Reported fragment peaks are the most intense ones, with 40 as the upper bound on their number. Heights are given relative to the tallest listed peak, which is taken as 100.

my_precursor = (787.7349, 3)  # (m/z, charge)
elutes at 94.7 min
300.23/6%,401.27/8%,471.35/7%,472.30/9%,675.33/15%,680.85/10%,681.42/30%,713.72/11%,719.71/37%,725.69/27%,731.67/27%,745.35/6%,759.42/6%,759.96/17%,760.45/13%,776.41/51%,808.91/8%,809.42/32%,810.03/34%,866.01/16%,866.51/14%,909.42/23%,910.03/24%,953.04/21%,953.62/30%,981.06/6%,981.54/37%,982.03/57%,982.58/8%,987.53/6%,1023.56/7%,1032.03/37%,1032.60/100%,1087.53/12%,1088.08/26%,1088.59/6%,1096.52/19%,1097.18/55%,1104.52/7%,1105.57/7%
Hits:
1. GLETGSSLVEDDQLELASKLEK [0.90]
Intensity explained: 17%
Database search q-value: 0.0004
Source protein: Phosphoglycerate kinase (AB1Y20_022475, A0AB34JJ34)
Taxon: Prymnesium parvum
Observed mass: 2360.183 Da
Stretches of unproven order: G1-L2, G5-S6, S7-L8, E10-L16, A17-K22
Assignments: {"y19(2+)": 1032.03, "y16(2+)": 909.42, "y20(2+)": 1096.52, "y6": 675.33, "y20-NH3(2+) or y20-H2O(2+)": 1087.53, "b4": 401.27, "y14(2+)": 808.91, "y13(2+)": 759.42, "y18(2+)": 981.06, "b8": 745.35, "b3": 300.23}

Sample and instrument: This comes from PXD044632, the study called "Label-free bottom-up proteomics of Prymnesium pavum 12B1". Species of origin: Prymnesium parvum. Recorded for this sample: strain: 12B1; material: lyophilized cell pellet; extract: tryptic peptides (urea/SDS lysate). The proteins had been digested by trypsin. Instrument: Orbitrap Fusion, CID. MS2 resolution: low (0.5 m/z tolerance).